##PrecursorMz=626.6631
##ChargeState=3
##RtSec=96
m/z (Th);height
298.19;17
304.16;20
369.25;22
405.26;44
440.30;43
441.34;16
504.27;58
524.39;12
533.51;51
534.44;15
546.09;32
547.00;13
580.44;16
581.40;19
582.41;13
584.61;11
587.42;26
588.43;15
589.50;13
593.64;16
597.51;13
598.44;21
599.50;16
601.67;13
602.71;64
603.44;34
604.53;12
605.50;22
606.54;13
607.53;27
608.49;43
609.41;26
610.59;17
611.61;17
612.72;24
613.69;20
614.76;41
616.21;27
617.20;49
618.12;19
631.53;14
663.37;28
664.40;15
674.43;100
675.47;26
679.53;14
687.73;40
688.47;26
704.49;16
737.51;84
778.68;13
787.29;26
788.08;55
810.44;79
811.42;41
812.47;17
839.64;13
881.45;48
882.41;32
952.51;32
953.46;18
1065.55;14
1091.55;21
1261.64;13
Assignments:
- 304.16: y2
- 405.26: y3
- 504.27: y4
- 617.20: y5
- 674.43: y6
- 787.29: y7
- 524.39: y9++
- 839.64: y15++
- 1091.55: b10
- 602.71: b11++
- 1261.64: b12
- 631.53: b12++
- 687.73: b13++
- 737.51: b14++
- 788.08: b15++
- 546.09: b5 or b10++
- 618.12: y5 M+1
- 675.47: y6 M+1
Hits:
#1 VTTEN[Deamidated]GEVFLLGLVTER [very likely, 90%]
Chemical formula: C83H136N20O29
Share of listed intensity explained: 39%
Bond coverage: 8 of 16
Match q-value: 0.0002

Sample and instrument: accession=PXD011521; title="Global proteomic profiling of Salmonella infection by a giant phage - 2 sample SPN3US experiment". Cleaved with trypsin. MS instrument: LTQ Orbitrap Velos. The fragment scans are low resolution (about ±0.5 m/z).